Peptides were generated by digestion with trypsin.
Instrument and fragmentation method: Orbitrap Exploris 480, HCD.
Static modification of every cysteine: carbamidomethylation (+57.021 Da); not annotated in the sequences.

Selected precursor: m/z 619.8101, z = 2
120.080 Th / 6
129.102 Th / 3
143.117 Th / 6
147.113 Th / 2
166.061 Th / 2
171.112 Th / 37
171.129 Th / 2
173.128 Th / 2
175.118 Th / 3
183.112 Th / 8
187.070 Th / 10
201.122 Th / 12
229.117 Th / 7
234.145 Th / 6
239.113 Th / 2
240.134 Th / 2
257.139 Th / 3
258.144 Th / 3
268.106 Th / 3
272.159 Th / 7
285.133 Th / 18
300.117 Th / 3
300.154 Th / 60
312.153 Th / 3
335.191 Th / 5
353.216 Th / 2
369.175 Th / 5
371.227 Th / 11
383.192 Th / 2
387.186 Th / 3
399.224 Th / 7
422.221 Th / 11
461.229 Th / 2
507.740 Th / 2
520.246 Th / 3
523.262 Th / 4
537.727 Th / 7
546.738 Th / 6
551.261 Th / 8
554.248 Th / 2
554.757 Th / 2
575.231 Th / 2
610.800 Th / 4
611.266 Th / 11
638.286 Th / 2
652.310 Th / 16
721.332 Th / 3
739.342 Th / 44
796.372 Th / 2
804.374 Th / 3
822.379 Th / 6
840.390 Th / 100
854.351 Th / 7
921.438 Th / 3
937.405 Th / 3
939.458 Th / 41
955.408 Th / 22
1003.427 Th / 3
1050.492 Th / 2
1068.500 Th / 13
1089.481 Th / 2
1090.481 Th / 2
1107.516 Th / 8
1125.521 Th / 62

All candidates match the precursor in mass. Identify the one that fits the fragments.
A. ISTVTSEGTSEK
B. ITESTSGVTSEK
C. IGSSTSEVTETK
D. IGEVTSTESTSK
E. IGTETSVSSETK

IGEVTSTESTSK (D). How many b and y ions match? 4 for A, 2 for B, 5 for C, 14 for D and 6 for E.

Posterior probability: 0.99
Matched peaks:
147.113 y1
234.145 y2
335.191 y3
422.221 y4
551.261 y5
652.310 y6
739.342 y7
840.390 y8
939.458 y9
1068.500 y10
1125.521 y11
171.112 b2
300.154 b3
399.224 b4
129.102 y1-H2O
721.332 y7-H2O
822.379 y8-H2O
461.229 y9-H2O^2
1050.492 y10-H2O
1107.516 y11-H2O
143.117 a2
272.159 a3
371.227 a4
610.800 parent-H2O^2
173.128 internal VT-CO
183.112 internal VT-H2O
187.070 internal GE
201.122 internal VT
229.117 internal EV
387.186 internal GEVT